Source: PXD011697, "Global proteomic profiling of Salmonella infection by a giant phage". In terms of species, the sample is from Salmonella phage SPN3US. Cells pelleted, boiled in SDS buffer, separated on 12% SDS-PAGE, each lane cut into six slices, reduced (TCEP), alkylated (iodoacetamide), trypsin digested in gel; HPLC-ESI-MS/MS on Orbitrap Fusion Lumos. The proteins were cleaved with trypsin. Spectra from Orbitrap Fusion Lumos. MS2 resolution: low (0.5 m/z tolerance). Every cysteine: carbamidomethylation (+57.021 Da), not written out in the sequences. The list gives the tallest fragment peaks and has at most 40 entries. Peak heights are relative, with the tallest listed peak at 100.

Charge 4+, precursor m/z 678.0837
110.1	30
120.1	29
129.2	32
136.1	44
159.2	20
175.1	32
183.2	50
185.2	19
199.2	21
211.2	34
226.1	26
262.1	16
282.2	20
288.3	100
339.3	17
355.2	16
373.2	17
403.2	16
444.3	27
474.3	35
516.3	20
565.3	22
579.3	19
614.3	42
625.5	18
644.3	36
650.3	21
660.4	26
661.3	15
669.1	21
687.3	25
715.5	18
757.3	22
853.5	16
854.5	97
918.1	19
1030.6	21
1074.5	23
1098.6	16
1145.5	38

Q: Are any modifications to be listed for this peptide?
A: Yes, it has oxidation on M5.

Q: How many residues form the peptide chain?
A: A total of 23 residues.

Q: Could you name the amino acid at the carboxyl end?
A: It is arginine (R).

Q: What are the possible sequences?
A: ASENM[Oxidation]TPQEYIGHHLNNLQLDLR
Probability correct: 0.99

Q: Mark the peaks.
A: 110.1 (Imm-H) | 136.1 (Imm-Y) | 159.2 (b2) | 175.1 (y1) | 288.3 (y2) | 403.2 (y3) | 516.3 (y4) | 644.3 (y5) | 650.3 (b6) | 660.4 (b12-H2O²⁺) | 687.3 (y11²⁺ or y17³⁺) | 715.5 (y12²⁺) | 757.3 (y6) | 853.5 (y14²⁺ or y7-H2O) | 918.1 (y15²⁺) | 1030.6 (y17²⁺) | 1098.6 (y9)

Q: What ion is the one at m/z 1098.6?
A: The peak at m/z 1098.6 belongs to y9, i.e. the last 9 residues (LNNLQLDLR), charge 1+.

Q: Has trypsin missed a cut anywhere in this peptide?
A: No missed sites.

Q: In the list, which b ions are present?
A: b2 and b6.

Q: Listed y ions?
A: y1, y2, y3, y4, y5, y6, y9, y12, y15 and y17.